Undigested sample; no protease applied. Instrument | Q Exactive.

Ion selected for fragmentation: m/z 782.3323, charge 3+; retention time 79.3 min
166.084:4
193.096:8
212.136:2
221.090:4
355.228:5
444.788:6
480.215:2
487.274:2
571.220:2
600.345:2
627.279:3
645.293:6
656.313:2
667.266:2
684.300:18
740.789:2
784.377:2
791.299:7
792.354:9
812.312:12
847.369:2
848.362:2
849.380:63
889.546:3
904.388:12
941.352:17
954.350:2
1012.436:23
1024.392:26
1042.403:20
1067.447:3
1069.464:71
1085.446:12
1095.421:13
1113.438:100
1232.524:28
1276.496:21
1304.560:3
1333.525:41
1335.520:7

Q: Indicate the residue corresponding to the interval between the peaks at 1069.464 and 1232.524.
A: gap=163.060; residue=tyrosine (Y); residue mass=163.063

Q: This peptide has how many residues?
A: A total of 19 residues.

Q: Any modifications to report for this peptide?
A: Modifications to report: none.

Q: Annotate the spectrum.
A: y1 at 166.084; internal YG-CO at 193.096; internal YG at 221.090; internal DNHI at 480.215; y5-H2O at 627.279; y5 at 645.293; b11++ at 667.266; y6 at 792.354; b6 at 812.312; y7 at 849.380; b7 at 941.352; y8 at 1012.436; b8-H2O at 1024.392; b8 at 1042.403; y9 at 1069.464; a9 at 1085.446; b9-H2O at 1095.421; b9 at 1113.438; y10 at 1232.524; b10 at 1276.496; b11 at 1333.525

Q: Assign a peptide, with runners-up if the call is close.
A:
#1 FDRYDDETAYGYGFDNHIF, secure

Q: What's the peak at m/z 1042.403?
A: The peak at m/z 1042.403 comes from b8, that is, the first 8 residues (FDRYDDET), charge 1+.

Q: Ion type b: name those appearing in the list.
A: b6, b7, b8, b9, b10 and b11.

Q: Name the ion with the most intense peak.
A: The ion observed at m/z 1113.438 is b9. It represents the first 9 residues (FDRYDDETA), charge 1+.

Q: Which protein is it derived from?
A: Neuropeptide-like protein nlp-8 (nlp-8, Q93409), residues 65 to 83.